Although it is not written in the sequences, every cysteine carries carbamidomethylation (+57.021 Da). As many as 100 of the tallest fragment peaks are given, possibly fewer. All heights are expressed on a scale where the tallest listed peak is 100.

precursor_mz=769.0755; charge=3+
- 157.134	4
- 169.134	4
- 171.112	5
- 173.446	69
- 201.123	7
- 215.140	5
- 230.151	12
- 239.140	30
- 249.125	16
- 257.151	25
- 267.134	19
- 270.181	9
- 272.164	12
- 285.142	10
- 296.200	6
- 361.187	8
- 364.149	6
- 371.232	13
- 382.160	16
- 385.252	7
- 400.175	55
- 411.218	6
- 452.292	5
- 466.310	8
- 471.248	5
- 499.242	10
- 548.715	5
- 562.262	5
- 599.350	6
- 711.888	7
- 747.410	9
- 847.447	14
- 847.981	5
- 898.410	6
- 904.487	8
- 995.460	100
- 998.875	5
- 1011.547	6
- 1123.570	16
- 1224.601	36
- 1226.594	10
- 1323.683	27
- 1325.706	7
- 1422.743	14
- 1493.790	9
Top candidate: [+42.0106]-ELDVLTVAVVTKPFNFEGER
Match probability: 75%
Observed mass: 2304.205 Da
Marked peaks:
361.187 → y3
898.410 → y7
995.460 → y8
1123.570 → y9
1224.601 → y10
1323.683 → y11
1422.743 → y12
1493.790 → y13
847.447 → y15 2+
285.142 → b2
400.175 → b3
499.242 → b4
267.134 → b2-H2O
382.160 → b3-H2O
257.151 → a2
471.248 → a4
171.112 → VA internal
201.123 → TV internal
215.140 → LT internal
230.151 → TK internal
270.181 → VAV internal
272.164 → TVA internal
371.232 → TVAV internal

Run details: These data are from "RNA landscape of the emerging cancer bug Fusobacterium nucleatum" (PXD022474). The sample comes from Fusobacterium nucleatum subsp. nucleatum ATCC 23726. Conditions of this sample: strain: ATCC 23726. Proteolytic enzyme: trypsin. The instrument was Orbitrap Fusion, and the fragmentation method was HCD.